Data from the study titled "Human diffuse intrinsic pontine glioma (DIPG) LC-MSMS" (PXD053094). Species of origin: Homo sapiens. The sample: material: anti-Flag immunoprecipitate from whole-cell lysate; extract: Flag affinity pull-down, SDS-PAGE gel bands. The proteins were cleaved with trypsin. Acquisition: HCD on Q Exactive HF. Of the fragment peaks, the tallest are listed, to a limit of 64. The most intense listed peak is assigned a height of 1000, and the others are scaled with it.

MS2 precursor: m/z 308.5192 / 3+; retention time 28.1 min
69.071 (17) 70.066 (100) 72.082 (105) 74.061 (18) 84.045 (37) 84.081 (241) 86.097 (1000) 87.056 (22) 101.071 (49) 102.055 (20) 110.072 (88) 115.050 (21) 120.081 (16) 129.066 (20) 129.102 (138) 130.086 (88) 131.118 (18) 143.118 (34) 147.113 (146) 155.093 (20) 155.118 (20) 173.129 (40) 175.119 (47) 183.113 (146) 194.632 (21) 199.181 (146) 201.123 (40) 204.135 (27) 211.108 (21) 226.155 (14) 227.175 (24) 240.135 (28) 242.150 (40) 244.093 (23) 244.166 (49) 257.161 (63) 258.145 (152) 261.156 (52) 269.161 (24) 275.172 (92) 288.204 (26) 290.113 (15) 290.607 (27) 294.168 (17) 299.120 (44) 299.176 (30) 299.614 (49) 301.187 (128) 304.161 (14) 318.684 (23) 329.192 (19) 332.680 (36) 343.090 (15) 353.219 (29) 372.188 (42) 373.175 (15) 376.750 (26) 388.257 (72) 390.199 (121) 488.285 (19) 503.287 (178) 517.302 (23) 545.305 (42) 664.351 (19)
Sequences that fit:
1. HRIEQLK: probable, 90%
PTMs: none; Formula: C40H70N14O11; Mass error: +1.0 ppm; Bonds covered: 5 of 6; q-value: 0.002; Protein match: Elongator complex protein 3 (ELP3, Q9H9T3); Protein's organism: Homo sapiens; Observed mass: 922.536 Da; Order not shown by the fragments: H1-R2
Peak identities: y1(2+) at 74.06; imm. E-H2O at 84.05; imm. K-NH3 at 84.08; imm. L/I at 86.10; imm. Q at 101.07; imm. E at 102.06; imm. H at 110.07; y1-H2O at 129.10; y1-NH3 at 130.09; y1 at 147.11; y3(2+) at 194.63; b2 at 294.17; b5(2+) at 332.68; y3 at 388.26; y4 at 517.30; b5 at 664.35